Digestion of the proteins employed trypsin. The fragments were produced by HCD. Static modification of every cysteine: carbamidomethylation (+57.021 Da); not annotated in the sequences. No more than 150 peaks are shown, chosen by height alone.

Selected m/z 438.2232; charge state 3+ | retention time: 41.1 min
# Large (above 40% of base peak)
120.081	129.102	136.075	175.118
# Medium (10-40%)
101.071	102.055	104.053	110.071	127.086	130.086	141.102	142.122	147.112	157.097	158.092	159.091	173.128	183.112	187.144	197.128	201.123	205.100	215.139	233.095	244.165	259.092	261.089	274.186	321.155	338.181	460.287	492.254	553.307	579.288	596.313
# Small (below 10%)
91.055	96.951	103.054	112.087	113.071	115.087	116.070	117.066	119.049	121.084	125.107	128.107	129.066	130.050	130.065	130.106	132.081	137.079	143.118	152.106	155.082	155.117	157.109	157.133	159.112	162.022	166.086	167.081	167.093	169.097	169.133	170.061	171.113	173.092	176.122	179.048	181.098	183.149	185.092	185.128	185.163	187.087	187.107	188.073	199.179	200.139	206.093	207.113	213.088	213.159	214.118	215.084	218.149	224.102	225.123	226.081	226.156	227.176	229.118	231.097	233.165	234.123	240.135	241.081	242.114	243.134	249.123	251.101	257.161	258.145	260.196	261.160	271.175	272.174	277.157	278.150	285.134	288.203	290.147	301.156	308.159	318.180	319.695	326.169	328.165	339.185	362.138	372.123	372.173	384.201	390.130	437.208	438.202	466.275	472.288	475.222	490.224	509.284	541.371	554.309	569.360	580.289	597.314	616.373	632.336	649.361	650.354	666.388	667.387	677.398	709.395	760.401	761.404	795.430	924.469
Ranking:
- LTMEEISK(+43.01)YR, probability 90%
Mods: carbamylation on K8; Chemical formula: C56H93N15O19S; Precursor mass error: -1.2 ppm; Share of listed intensity explained: 31%; Bond coverage: 7 of 9; Measured neutral mass: 1311.648 Da; Stretches of unproven order: L1-T2, M3-E4
Assigned peaks: 175.12 -> y1, 136.08 -> imm Y, 104.05 -> imm M, 102.06 -> imm E, 338.18 -> y2, 596.31 -> y4, 187.14 -> a2, 579.29 -> y4-NH3, 215.14 -> b2, 197.13 -> b2-H2O, 158.09 -> y1-NH3, 321.16 -> y2-NH3, 492.25 -> y3-NH3, 112.09 -> imm R-NH3, 390.13 -> internal-MEE, 509.28 -> y3, 290.15 -> y4-NH3²⁺, 328.17 -> b3-H2O, 580.29 -> y4-NH3 M+1, 475.22 -> b4, 597.31 -> y4 M+1, 362.14 -> internal-TME, 176.12 -> y1 M+1, 339.19 -> y2 M+1, 709.40 -> y5, 157.11 -> y1-H2O, 372.17 -> internal-EEI, 372.12 -> internal-MEE-H2O, 318.18 -> a3, 137.08 -> imm Y M+1